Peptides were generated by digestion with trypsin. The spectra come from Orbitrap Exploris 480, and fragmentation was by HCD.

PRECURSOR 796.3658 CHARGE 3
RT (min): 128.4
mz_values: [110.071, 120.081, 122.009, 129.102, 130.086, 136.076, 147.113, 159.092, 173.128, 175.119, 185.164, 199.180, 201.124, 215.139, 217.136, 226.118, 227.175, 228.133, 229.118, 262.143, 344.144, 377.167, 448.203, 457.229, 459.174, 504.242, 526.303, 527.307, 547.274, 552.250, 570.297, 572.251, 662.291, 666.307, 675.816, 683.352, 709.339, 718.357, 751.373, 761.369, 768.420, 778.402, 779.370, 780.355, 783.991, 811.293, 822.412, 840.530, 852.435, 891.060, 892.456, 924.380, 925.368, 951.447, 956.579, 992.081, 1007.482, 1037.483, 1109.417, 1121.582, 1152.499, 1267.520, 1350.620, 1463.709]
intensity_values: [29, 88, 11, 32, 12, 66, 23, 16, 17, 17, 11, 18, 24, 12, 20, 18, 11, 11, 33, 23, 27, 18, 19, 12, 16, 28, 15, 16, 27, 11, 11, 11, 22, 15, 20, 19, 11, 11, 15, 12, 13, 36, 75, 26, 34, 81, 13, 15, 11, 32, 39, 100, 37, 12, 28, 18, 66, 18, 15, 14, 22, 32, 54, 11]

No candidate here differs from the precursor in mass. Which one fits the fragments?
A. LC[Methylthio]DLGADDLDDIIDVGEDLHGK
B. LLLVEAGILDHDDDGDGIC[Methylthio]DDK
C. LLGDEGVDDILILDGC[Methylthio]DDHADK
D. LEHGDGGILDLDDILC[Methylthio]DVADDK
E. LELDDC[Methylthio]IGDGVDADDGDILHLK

D. The counts of b and y ions that match are 1 for A, 5 for B, 3 for C, 19 for D and 1 for E.

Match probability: 99%
Marked peaks: y8 = 924.380; y7 = 811.293; b8 = 779.370; b10 = 1007.482; b13 = 1350.620; b9 = 892.456; internal-LD = 229.118; y1-H2O = 129.102; y11 = 1267.520; Imm-H = 110.071; b10^2 = 504.242; y5 = 547.274; internal-DLD = 344.144; internal-LD-CO = 201.124; y2 = 262.143; y1 = 147.113; y10 = 1152.499; y6 = 662.291; b13^2 = 675.816; y4 = 448.203; internal-IL-CO = 199.180; y3 = 377.167; y9 = 1037.483; internal-DLDD = 459.174; a8 = 751.373; internal-LDLD = 457.229; y1-NH3 = 130.086; a2 = 215.139; b8-H2O = 761.369; b14 = 1463.709; b5 = 552.250; internal-GGI = 228.133; internal-IL = 227.175